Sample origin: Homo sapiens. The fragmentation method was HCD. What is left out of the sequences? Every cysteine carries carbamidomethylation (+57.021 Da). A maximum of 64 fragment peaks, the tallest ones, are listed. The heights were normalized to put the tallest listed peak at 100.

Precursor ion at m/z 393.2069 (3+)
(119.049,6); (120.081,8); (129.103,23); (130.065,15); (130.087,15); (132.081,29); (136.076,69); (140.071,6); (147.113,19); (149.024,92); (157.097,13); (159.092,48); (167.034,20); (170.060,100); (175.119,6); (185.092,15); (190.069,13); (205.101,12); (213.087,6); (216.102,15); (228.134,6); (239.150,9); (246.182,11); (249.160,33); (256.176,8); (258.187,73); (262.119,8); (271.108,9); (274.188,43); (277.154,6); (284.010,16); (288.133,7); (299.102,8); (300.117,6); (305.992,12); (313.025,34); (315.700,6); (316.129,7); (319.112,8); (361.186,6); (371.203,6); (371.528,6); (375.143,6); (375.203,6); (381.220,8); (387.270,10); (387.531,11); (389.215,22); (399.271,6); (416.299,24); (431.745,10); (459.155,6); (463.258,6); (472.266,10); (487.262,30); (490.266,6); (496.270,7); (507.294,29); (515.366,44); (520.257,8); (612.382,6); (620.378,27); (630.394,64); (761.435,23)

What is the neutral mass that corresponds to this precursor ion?
Neutral mass: 1176.599 Da; formula: (m/z − 1.00728) × 3.

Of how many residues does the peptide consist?
The peptide has 9 residues.

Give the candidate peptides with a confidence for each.
WETMDVRKL (0.99)

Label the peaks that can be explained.
258.187,y4^2
630.394,y5
159.092,imm W
515.366,y4
487.262,y8-H2O^2
416.299,y3
761.435,y6
387.531,p-NH3^3
431.745,y7^2
381.220,y6^2
316.129,b2
496.270,y8^2
288.133,a2
399.271,y3-NH3
612.382,y5-H2O
315.700,y5^2
371.203,DVR internal